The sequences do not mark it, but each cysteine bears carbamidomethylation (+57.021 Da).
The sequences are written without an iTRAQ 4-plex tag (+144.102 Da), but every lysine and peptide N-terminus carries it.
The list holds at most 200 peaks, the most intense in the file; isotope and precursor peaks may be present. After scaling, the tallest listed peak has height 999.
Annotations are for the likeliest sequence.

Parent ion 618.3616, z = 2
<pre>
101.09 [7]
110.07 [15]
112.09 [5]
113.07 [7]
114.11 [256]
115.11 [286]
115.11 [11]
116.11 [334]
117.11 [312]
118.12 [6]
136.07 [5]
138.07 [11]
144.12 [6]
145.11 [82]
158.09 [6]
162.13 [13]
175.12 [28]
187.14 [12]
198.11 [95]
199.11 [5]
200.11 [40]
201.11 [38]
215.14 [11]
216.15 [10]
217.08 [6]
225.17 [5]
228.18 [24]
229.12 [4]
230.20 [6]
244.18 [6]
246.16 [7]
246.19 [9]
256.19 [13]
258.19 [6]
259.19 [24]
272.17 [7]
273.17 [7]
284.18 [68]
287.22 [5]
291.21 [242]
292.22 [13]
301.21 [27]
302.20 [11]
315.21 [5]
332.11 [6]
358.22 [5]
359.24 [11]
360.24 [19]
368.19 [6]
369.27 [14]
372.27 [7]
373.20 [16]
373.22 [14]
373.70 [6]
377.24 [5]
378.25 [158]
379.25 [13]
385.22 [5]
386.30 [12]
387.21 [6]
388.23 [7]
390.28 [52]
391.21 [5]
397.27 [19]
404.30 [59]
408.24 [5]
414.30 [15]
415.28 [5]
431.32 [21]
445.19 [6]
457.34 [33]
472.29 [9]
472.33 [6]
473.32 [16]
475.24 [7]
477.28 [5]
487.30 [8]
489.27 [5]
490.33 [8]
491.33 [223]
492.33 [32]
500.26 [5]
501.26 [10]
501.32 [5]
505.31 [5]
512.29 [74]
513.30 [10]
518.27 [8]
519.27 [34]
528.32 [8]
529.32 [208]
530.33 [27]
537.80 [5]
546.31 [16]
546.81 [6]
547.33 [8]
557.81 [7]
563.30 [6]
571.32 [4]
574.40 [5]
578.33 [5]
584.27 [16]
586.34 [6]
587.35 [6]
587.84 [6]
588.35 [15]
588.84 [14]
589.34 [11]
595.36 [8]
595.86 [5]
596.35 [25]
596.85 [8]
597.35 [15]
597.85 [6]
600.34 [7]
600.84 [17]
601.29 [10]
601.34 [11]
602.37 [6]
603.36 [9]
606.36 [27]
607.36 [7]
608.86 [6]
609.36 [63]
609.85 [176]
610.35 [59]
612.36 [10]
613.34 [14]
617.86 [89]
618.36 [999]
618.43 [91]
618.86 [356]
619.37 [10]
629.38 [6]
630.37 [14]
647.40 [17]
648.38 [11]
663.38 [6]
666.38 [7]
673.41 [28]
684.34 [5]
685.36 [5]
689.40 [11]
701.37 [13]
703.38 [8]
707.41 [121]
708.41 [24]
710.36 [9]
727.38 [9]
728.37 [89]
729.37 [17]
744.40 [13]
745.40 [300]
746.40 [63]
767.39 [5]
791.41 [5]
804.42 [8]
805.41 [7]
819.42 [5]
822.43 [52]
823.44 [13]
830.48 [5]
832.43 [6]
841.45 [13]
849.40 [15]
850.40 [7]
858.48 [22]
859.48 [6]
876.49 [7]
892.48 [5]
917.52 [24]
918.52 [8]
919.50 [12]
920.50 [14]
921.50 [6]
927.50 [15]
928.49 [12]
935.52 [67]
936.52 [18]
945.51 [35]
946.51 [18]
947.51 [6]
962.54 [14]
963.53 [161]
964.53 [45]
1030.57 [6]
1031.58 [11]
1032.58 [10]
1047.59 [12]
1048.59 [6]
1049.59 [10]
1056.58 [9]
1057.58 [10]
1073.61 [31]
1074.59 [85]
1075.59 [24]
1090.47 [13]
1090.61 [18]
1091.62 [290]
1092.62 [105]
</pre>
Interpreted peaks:
291.21  y1+
378.25  y2+
491.33  y3+
606.36  y4+
707.41  y5+
822.43  y6+
935.52  y7+
301.21  b1+
414.30  b2+
529.32  b3+
630.37  b4+
745.40  b5+
373.20  b5++
858.48  b6+
945.51  b7+
360.24  y2-H2O+
473.32  y3-H2O+
588.35  y4-H2O+
589.34  y4-NH3+
689.40  y5-H2O+
804.42  y6-H2O+
805.41  y6-NH3+
397.27  b2-NH3+
512.29  b3-NH3+
612.36  b4-H2O+
613.34  b4-NH3+
727.38  b5-H2O+
728.37  b5-NH3+
841.45  b6-NH3+
927.50  b7-H2O+
386.30  a2+
602.37  a4+
830.48  a6+
917.52  a7+
609.36  p-H2O++
609.85  p-NH3++
618.36  p++
217.08  int(DT)
229.12  int(ID)
332.11  int(DTD)
445.19  int(IDTD)
112.09  Imm-R-NH3
145.11  whole tag
114.11  reporter ion
115.11  reporter ion
115.11  reporter ion
116.11  reporter ion
117.11  reporter ion
118.12  reporter ion 13C
292.22  y1+ 13C
373.70  b5++ 13C
379.25  y2+ 13C
492.33  y3+ 13C
513.30  b3-NH3+ 13C
530.33  b3+ 13C
607.36  y4+ 13C
610.35  p-NH3++ 13C
618.86  p++ 13C
619.37  p++ 13C2
708.41  y5+ 13C
729.37  b5-NH3+ 13C
746.40  b5+ 13C
823.44  y6+ 13C
859.48  b6+ 13C
918.52  a7+ 13C
936.52  y7+ 13C
946.51  b7+ 13C
947.51  b7+ 13C2
Candidate sequences: {"RIDTDLSK": "very strong, 99%"}
Modified residues: only the fixed ones | Molecular formula: C47[13C]6H94N14[15N]2O17 | Calculated monoisotopic mass: 1234.7125 Da | Mass error: -3.1 ppm | Backbone bonds with an ion: 7 of 7 | Protein: Succinate dehydrogenase [ubiquinone] iron-sulfur subunit, mitochondrial (Sdhb, Q9CQA3) | Protein positions: 118-125 | Observed mass: 1234.709 Da

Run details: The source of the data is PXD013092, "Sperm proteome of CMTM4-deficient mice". The sample was taken from Mus musculus. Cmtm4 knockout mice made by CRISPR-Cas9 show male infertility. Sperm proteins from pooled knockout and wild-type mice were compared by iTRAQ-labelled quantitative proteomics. Pooled sperm proteins reduced with DTT, alkylated with iodoacetamide, trypsin digested overnight, iTRAQ labelled; analysed on a Q Exactive. Sample details: material: sperm; itraq mix: Cmtm4 knockout and wild type. Enzyme used for proteolysis: trypsin. The instrument used was Q Exactive.